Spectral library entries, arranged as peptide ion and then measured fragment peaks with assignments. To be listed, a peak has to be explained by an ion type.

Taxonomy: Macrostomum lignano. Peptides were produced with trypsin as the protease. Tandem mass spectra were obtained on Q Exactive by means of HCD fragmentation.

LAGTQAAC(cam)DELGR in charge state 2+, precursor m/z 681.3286
101.0715(485) <imm. Q>,
102.0553(143) <imm. E>,
133.0430(129) <imm. C(cam)>,
157.1338(999) <a2>,
158.0923(262) <y1-NH3>,
175.1192(871) <y1>,
185.1288(797) <b2>,
212.1029(362) <internal-AGT-H2O>,
230.1135(274) <internal-AGT>,
232.1402(387) <y2>,
242.1499(438) <b3>,
325.1866(255) <b4-H2O>,
345.2238(289) <y3>,
358.1718(164) <internal-AGTQ>,
474.2654(473) <y4>,
501.2271(325) <y9-H2O^2+>,
589.2927(270) <y5>,
749.3237(564) <y6>,
820.3623(875) <y7>,
891.3982(861) <y8>,
1019.4504(263) <y9>,
1177.5219(210) <y11>
ID confidence: secure, 99%